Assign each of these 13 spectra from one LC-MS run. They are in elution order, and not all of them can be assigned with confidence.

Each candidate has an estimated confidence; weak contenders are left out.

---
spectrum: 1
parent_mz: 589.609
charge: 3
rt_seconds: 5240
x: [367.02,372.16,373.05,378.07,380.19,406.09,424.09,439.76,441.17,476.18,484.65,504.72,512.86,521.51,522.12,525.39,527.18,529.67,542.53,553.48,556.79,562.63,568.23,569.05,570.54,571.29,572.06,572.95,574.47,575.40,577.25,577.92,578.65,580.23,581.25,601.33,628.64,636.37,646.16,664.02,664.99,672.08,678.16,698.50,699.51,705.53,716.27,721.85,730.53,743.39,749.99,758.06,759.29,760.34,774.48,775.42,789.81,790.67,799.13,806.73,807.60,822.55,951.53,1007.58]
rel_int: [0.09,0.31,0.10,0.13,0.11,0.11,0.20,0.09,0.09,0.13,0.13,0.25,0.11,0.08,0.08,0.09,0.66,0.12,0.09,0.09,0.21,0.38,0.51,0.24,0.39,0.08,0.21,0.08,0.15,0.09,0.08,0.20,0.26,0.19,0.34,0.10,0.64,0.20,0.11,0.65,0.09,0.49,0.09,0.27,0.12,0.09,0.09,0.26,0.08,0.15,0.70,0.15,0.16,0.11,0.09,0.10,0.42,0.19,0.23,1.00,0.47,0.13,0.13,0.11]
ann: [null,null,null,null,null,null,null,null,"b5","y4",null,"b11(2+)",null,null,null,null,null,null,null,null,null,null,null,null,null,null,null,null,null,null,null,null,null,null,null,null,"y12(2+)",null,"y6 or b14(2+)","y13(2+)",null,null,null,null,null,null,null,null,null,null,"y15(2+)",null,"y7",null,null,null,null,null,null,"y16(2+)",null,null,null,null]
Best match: GPNGDAGRPGEP(ox)GLM(ox)GPR
Certainty: 25%
Competing matches: GPNGDAGRP(ox)GEPGLM(ox)GPR (25%); GPNGDAGRPGEP(ox)GLMGP(ox)R (10%); GPNGDAGRP(ox)GEPGLMGP(ox)R (10%)
Observed mass: 1765.805 Da

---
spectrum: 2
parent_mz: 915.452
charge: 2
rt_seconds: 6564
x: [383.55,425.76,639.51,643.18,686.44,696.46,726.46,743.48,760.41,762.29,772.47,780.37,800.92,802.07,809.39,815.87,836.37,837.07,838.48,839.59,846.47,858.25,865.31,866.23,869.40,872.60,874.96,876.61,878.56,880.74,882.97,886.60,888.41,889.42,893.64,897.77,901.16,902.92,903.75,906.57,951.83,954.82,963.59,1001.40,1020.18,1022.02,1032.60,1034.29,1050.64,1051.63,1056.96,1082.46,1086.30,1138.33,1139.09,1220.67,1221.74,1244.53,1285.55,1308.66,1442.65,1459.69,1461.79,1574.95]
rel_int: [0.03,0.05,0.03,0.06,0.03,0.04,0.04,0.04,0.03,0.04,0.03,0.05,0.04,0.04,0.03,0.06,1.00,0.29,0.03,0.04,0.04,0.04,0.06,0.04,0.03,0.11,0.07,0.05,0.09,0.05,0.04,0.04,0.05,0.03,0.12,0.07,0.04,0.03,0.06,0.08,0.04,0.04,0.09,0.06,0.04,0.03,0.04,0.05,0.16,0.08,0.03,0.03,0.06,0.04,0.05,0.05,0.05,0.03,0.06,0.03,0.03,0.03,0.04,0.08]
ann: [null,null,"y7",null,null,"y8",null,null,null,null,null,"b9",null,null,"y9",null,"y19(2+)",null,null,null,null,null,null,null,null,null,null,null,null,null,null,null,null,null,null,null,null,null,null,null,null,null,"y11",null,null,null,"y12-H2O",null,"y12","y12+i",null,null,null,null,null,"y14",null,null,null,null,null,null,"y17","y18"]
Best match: TGPP(ox)GPSGISGPP(ox)GPP(ox)GPAGK
Certainty: 50%
Competing matches: TGPP(ox)GPSGISGPP(ox)GPPGP(ox)AGK (15%)
Observed mass: 1828.889 Da

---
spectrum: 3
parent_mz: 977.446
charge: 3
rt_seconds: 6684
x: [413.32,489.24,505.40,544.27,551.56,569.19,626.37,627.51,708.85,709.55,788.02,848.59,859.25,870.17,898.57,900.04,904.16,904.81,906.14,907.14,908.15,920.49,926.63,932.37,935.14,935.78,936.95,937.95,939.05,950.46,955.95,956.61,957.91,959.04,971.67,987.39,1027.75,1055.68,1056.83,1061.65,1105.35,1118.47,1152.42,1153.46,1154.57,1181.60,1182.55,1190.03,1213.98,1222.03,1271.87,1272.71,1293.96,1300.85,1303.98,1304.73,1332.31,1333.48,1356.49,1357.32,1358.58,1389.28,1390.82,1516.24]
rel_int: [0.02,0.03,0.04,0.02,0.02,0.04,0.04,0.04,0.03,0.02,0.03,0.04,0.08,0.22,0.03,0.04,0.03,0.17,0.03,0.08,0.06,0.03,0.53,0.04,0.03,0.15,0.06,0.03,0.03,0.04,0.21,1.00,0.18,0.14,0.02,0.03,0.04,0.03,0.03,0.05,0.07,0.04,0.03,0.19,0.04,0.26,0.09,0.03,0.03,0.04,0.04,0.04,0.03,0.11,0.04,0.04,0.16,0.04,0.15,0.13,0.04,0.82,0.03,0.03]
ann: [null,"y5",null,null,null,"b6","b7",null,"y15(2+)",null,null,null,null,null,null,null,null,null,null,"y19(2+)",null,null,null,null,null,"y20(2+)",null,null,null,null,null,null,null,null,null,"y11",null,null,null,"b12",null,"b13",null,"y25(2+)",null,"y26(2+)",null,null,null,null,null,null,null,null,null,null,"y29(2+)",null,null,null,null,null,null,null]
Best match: GPP(ox)GPM(ox)GPPGLAGP(ox)PGESGREGAP(ox)GAEGSP(ox)GR
Certainty: 20%
Competing matches: GP(ox)PGPM(ox)GPPGLAGPP(ox)GESGREGAP(ox)GAEGSP(ox)GR (15%)
Observed mass: 2929.316 Da

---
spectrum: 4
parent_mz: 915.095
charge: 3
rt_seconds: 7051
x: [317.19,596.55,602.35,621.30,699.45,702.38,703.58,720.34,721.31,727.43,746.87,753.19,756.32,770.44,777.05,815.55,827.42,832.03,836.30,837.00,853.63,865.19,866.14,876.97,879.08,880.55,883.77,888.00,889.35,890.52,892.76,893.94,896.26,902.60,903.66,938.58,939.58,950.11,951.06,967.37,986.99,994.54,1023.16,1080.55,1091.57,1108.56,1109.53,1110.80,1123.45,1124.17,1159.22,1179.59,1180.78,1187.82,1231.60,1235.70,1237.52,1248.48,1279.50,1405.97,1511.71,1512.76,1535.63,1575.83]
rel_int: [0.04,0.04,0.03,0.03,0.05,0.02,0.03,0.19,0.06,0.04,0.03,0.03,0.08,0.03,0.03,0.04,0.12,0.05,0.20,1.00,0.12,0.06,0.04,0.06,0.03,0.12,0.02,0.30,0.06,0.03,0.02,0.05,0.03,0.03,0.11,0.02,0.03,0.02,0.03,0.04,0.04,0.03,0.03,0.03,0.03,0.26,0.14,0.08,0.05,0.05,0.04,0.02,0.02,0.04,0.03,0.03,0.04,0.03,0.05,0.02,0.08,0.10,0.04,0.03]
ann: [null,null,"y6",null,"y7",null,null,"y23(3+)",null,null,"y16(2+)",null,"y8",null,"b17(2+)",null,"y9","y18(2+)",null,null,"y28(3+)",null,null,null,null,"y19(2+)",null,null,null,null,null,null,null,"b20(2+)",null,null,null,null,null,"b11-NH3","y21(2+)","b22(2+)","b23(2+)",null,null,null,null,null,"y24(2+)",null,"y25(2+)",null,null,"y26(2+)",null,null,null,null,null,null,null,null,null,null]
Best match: QGPSGASGERGPP(ox)GPM(ox)GPPGLAGPPGESGR
Certainty: 30%
Competing matches: QGPSGASGERGPP(ox)GP(ox)MGPPGLAGPPGESGR (25%); QGPSGASGERGPP(ox)GPMGPP(ox)GLAGPPGESGR (10%)
Observed mass: 2742.263 Da

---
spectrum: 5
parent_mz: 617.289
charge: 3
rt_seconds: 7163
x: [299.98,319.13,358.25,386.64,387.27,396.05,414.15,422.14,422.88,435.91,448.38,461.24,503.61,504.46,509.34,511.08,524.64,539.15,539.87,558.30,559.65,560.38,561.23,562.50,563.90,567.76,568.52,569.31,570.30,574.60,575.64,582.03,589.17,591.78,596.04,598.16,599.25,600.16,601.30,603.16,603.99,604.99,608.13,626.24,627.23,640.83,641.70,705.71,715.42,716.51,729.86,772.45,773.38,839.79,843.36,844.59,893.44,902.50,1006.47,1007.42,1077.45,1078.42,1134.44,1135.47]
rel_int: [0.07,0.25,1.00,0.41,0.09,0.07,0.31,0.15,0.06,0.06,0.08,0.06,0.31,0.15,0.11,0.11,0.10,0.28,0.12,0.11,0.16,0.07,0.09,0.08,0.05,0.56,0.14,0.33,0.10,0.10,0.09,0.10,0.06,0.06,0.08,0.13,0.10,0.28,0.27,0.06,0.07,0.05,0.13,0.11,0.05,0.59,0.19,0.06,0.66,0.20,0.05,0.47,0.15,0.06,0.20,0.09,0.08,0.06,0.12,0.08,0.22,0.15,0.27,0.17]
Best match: no reliable match
Observed mass: 1848.845 Da

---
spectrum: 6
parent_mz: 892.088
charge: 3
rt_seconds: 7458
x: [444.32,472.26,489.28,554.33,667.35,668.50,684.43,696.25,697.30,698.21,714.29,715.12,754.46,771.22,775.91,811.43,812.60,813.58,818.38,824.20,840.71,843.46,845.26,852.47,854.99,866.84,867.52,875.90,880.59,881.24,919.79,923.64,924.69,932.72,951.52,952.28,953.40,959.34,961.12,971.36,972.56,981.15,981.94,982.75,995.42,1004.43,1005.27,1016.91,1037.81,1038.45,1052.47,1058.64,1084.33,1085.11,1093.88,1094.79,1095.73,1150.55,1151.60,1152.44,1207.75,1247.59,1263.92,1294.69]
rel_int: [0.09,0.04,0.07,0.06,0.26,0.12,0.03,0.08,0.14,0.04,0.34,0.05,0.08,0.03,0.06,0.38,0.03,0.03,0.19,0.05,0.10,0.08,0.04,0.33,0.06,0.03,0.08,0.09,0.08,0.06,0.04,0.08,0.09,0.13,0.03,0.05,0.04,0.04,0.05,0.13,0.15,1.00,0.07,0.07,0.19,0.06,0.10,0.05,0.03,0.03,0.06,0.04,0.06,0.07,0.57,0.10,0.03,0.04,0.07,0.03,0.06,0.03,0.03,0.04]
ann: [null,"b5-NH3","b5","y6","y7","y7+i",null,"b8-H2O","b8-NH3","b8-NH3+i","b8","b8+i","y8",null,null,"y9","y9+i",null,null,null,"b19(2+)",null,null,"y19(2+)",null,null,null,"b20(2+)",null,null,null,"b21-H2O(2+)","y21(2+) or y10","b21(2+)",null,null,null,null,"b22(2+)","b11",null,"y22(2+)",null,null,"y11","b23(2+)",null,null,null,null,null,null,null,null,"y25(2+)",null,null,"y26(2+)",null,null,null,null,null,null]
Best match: GFP(ox)GNPGAP(ox)GSP(ox)GPAGQQGAIGSP(ox)GPAGPR
Certainty: 35%
Observed mass: 2673.242 Da

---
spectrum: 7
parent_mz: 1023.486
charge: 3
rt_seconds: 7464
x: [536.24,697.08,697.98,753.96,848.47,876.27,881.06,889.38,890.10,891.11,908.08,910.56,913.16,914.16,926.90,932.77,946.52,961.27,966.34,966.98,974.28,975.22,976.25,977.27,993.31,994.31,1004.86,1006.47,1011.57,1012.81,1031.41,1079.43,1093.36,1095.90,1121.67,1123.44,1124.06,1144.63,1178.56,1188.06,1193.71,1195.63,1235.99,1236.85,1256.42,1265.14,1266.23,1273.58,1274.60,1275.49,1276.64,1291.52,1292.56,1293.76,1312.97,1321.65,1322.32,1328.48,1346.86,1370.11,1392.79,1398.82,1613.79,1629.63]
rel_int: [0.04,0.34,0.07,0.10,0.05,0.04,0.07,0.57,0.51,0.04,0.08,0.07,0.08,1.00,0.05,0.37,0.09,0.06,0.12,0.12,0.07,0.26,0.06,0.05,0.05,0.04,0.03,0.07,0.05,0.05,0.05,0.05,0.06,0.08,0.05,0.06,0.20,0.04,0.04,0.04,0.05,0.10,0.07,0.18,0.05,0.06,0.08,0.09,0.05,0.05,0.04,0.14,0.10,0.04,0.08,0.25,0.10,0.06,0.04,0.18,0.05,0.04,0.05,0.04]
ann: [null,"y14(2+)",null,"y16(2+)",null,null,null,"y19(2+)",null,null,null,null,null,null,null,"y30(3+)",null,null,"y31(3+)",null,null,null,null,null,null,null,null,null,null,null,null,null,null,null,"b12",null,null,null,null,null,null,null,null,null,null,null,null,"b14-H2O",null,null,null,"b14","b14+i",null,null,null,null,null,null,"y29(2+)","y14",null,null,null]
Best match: GDTGPP(ox)GPQGLQGLP(ox)GTGGPPGENGKP(ox)GEP(ox)GPK
Certainty: 20%
Competing matches: GDTGPP(ox)GPQGLQGLP(ox)GTGGPP(ox)GENGKPGEP(ox)GPK (5%)
Observed mass: 3067.436 Da

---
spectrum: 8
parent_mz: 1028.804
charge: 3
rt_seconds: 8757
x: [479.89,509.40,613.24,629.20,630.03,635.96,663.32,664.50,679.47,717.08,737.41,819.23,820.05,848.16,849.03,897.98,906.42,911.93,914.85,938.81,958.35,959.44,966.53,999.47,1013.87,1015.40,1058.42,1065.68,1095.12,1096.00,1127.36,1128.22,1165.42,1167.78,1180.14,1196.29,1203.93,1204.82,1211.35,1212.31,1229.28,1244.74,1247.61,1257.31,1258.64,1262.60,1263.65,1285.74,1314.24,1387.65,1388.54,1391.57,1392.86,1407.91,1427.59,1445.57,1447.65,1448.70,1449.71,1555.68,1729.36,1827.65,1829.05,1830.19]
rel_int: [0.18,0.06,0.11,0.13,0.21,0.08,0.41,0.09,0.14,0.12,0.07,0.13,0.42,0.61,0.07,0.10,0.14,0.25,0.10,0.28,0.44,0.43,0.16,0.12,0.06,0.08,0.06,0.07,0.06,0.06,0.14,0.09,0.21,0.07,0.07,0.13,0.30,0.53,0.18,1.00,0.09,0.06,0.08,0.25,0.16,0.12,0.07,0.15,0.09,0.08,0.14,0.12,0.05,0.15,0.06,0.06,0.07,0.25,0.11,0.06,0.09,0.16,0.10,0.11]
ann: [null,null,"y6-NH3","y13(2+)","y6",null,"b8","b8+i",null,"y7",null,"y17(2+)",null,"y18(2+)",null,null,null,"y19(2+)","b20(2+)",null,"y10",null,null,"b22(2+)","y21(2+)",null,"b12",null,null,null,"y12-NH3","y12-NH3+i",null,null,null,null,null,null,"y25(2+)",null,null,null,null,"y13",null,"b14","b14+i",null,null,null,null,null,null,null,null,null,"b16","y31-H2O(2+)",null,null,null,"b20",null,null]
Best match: GLP(ox)GPPGAPGP(ox)QGFQGPPGEP(ox)GEP(ox)GASGPM(ox)GPR
Certainty: 10%
Competing matches: GLPGPP(ox)GAPGP(ox)QGFQGPPGEP(ox)GEP(ox)GASGPM(ox)GPR (10%); GLPGP(ox)PGAP(ox)GPQGFQGPPGEP(ox)GEP(ox)GASGPM(ox)GPR (10%)
Observed mass: 3083.390 Da

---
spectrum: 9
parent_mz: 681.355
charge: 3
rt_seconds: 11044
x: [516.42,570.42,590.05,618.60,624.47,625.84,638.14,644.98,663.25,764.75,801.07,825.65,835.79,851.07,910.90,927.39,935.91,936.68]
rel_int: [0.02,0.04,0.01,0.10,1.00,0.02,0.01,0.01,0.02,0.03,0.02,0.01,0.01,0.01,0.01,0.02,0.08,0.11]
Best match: not identified
Observed mass: 2041.043 Da

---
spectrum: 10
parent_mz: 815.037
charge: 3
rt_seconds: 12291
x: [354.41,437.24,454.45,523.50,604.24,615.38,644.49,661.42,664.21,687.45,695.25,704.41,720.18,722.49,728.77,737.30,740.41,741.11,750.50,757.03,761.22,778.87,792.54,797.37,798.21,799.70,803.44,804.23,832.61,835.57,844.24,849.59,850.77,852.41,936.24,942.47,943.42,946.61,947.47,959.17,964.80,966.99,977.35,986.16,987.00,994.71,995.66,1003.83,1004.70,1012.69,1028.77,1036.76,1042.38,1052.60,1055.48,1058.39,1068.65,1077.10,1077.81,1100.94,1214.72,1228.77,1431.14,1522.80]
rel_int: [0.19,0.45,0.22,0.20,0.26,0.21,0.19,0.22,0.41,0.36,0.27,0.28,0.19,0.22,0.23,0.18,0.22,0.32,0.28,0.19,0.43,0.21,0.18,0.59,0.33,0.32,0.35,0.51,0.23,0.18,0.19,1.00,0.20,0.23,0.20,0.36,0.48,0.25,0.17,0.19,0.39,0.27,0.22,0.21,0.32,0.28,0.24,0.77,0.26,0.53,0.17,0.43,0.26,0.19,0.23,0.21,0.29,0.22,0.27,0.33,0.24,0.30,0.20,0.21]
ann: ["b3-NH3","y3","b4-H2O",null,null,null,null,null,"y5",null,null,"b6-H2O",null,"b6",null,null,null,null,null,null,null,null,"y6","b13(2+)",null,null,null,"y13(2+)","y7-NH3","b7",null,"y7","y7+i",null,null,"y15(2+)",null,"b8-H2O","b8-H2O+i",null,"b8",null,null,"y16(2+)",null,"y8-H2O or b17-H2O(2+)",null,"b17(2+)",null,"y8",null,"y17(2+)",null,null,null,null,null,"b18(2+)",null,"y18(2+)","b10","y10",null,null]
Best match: EIQTSYLESYSEYGQNIFDR isolated at M+1
Certainty: 99%
Modifications: none; Observed mass: 2442.089 Da (M+1 peak); Order taken from the database: E1-I2, S9-Y10, S11-E12, N16-I17, D19-R20

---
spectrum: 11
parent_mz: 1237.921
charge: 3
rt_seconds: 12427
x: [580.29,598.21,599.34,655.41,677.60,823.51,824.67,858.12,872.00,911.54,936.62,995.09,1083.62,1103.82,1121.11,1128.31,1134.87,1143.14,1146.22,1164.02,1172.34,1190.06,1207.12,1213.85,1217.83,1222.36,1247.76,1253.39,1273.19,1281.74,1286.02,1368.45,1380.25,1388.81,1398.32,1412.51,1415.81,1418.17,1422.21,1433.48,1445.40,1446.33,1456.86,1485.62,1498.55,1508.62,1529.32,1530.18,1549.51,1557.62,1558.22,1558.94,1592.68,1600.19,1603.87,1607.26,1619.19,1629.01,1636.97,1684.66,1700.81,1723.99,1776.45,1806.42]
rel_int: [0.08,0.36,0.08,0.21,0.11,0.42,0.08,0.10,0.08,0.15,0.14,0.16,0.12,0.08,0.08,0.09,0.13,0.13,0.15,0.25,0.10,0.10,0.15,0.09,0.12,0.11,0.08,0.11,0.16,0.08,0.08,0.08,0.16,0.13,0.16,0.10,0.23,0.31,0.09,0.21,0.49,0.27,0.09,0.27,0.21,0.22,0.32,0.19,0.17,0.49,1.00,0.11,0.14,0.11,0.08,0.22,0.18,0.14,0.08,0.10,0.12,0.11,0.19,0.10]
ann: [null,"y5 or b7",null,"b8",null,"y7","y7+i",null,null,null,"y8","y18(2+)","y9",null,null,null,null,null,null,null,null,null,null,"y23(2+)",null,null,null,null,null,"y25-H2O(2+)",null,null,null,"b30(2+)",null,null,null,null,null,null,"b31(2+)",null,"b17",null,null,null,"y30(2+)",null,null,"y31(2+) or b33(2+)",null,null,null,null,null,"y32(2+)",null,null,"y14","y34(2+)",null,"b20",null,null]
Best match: TGDAGPVGPP(ox)GPP(ox)GPP(ox)GPP(ox)GPPSAGFDFSFLPQPPQEK
Certainty: 30%
Observed mass: 3710.741 Da

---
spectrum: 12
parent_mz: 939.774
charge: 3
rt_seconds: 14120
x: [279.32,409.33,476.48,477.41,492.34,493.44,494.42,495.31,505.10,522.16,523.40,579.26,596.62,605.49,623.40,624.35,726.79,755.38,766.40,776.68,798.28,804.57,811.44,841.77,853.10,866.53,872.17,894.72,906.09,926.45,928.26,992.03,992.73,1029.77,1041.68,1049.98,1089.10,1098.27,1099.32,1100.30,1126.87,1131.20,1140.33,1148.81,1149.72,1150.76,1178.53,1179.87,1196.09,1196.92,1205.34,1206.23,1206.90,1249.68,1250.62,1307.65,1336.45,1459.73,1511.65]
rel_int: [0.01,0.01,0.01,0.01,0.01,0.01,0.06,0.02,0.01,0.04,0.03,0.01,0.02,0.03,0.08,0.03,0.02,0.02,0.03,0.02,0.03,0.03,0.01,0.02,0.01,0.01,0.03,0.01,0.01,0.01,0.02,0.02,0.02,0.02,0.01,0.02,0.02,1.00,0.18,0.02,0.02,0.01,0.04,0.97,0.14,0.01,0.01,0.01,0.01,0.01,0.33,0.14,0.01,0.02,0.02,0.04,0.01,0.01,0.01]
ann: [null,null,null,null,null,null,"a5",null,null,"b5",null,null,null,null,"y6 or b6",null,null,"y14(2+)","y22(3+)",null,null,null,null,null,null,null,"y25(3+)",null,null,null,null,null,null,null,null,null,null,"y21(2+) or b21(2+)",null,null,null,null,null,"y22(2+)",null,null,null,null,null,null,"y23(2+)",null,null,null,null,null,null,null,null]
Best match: GFGFITPDDGGEDLFAHFSAINSAGFK
Certainty: 85%
Modifications: none; Observed mass: 2816.300 Da; Order taken from the database: G1-F2, G3-F4, T6-D13, L14-K27

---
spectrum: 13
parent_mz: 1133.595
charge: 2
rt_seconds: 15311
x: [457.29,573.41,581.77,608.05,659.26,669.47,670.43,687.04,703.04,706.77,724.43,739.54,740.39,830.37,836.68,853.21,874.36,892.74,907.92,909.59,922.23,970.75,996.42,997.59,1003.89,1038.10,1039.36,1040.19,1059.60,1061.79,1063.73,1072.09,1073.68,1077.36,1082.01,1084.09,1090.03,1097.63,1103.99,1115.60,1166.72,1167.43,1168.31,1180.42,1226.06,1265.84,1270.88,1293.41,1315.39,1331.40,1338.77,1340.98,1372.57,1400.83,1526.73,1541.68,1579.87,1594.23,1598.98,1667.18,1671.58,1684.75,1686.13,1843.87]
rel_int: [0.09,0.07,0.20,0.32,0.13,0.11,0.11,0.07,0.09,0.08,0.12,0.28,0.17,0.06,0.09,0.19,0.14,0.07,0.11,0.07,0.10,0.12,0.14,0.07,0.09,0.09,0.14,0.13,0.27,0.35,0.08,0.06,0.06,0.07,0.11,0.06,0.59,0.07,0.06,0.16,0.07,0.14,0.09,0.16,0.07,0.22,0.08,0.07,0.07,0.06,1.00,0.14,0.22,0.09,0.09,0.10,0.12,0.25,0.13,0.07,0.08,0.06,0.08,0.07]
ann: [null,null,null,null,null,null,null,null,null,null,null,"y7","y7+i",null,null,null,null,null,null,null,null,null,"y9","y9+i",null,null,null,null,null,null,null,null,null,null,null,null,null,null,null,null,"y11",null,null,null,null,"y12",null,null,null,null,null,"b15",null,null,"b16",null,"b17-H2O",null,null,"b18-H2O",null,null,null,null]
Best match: IAASGLSASELVAVAWASASTFR isolated at M+1
Certainty: 65%
Observed mass: 2265.175 Da (M+1 peak)

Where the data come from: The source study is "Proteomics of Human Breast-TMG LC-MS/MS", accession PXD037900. The sample: organism: Homo sapiens; material: decellularized breast tissue extracellular matrix; method: nanoLC-MS/MS, LTQ-Orbitrap Elite. The sample was digested using trypsin. Fragmentation = CID. Low-resolution MS/MS; allow 0.5 m/z on fragment masses.